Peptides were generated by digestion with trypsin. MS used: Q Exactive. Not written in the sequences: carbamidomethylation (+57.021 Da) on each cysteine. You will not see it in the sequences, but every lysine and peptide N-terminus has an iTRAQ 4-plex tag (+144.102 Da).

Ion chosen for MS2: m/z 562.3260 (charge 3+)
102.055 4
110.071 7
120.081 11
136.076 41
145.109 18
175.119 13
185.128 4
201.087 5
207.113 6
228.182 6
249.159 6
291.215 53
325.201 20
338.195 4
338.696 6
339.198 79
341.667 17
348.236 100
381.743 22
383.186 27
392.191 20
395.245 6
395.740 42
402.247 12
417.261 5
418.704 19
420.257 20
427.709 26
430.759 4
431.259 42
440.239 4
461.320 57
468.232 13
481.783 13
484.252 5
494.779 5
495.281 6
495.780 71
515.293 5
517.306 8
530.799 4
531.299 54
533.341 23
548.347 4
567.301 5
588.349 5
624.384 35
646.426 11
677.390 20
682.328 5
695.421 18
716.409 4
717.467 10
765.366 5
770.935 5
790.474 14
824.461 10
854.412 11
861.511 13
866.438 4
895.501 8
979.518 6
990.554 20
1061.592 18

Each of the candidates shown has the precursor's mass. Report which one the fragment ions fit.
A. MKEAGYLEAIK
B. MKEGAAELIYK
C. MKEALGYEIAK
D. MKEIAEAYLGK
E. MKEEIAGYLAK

D, peptide MKEIAEAYLGK. Number of matched b and y ions: 5 for A, 4 for B, 7 for C, 18 for D and 7 for E.

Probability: 99%
Assigned peaks:
m/z 102.055: immonium E
m/z 136.076: immonium Y
m/z 145.109: whole tag
m/z 185.128: int IA
m/z 201.087: int AE
m/z 291.215: y1
m/z 339.198: b3^2
m/z 348.236: y2
m/z 395.740: b4^2
m/z 402.247: int KE
m/z 431.259: b5^2
m/z 461.320: y3
m/z 495.780: b6^2
m/z 531.299: b7^2
m/z 548.347: b2
m/z 624.384: y4
m/z 677.390: b3
m/z 695.421: y5
m/z 790.474: b4
m/z 824.461: y6
m/z 861.511: b5
m/z 895.501: y7
m/z 990.554: b6
m/z 1061.592: b7